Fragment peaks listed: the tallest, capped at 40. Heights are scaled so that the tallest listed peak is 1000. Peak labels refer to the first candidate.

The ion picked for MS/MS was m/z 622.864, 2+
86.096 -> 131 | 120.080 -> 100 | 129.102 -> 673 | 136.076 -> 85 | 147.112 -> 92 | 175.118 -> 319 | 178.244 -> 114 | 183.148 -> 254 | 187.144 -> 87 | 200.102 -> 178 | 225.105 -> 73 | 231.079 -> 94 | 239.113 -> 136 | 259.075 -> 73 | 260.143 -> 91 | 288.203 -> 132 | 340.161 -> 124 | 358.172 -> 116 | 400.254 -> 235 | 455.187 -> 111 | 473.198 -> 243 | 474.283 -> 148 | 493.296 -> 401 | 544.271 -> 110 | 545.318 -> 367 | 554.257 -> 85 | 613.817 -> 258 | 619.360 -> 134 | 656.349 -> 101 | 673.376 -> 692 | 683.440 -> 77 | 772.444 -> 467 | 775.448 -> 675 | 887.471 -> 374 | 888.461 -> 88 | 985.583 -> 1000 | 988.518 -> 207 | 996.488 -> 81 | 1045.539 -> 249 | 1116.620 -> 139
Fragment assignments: y1 = 175.12; y2 = 288.20; y5 = 619.36; y7 = 775.45; y9 = 985.58; y9^2+ = 493.30; y10 = 1116.62; b2 = 260.14; imm. L/I = 86.10
Interpretation: KMPIGVMVTLR, 0.99
Mods: none | Monoisotopic mass: 1243.7145 Da | Share of listed intensity explained: 33% | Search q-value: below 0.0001 | Protein match: Large ribosomal subunit protein uL5 (rplE, A0A0H5B2S4) | Taxon: Prevotella intermedia | Observed mass: 1243.713 Da | Order taken from the database: P3-I4, G5-V6, M7-T9

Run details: The sample originates from Prevotella intermedia ATCC 25611 = DSM 20706. Prevotella intermedia was fractionated into membrane, soluble, detergent-extracted inner membrane and outer membrane vesicle samples to characterise its O-glycoproteome. Some membrane and vesicle samples were partially deglycosylated with trifluoromethanesulfonic acid. Proteins were separated by SDS-PAGE into 12 gel segments, digested and analysed by LC-MS/MS. Sample conditions: strain: ATCC 25611. enzyme=trypsin. Source instrument: Orbitrap Fusion Lumos.